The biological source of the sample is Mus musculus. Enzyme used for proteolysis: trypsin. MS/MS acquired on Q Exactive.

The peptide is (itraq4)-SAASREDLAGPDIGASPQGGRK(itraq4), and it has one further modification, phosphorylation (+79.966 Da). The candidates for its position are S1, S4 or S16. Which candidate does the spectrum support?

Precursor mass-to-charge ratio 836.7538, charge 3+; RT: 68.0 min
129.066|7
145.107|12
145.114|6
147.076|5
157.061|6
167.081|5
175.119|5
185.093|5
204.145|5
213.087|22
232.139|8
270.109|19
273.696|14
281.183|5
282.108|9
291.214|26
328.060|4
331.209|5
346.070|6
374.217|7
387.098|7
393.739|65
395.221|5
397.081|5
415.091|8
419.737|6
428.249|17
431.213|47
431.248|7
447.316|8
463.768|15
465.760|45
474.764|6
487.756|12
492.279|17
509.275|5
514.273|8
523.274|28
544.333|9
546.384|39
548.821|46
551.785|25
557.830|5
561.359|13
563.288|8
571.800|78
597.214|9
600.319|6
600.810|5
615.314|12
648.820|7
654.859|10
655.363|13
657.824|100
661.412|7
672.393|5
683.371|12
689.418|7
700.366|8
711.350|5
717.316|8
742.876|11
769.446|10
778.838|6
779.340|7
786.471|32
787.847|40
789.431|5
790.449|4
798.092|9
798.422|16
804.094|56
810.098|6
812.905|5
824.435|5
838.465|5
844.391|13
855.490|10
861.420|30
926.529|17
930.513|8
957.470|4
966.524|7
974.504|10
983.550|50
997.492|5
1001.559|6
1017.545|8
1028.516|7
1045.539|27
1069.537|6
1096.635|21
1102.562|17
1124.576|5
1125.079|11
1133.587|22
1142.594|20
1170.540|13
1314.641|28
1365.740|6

The evidence from b7++ at 431.213, b12++ at 657.824 and b12 at 1314.641 fits S16 and not S4. For b7++ at 431.213, b12++ at 657.824 and b12 at 1314.641, S16 gives a match and placement on S1 gives none. The position is S16, as in (itraq4)-SAASREDLAGPDIGAS(ph)PQGGRK(itraq4).

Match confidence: confident, 99%
Assigned peaks: 291.21 (y1), 447.32 (y2), 561.36 (y4), 281.18 (y4++), 689.42 (y5), 786.47 (y6), 393.74 (y6++), 232.14 (b1), 374.22 (b3), 861.42 (b7), 431.21 (b7++), 974.50 (b8), 487.76 (b8++), 1045.54 (b9), 523.27 (b9++), 1102.56 (b10), 551.79 (b10++), 1314.64 (b12), 657.82 (b12++), 742.88 (b14++), 544.33 (y4-NH3), 672.39 (y5-NH3), 769.45 (y6-NH3), 855.49 (y7-H3PO4), 428.25 (y7-H3PO4++), 926.53 (y8-H3PO4), 463.77 (y8-H3PO4++), 983.55 (y9-H3PO4), 492.28 (y9-H3PO4++), 1096.64 (y10-H3PO4), 548.82 (y10-H3PO4++), 654.86 (y12-H3PO4++), 1365.74 (y13-H3PO4), 683.37 (y13-H3PO4++), 844.39 (b7-NH3), 957.47 (b8-NH3), 1028.52 (b9-NH3), 514.27 (b9-H2O++), 648.82 (b12-H2O++), 812.91 (b16-H3PO4++), 204.15 (a1), 1017.55 (a9), 804.09 (p-H3PO4+++), 129.07 (int(AG)), 185.09 (int(PD-CO)), 213.09 (int(PD)), 270.11 (int(GPD)), 655.36 (y12-H3PO4++ iso1)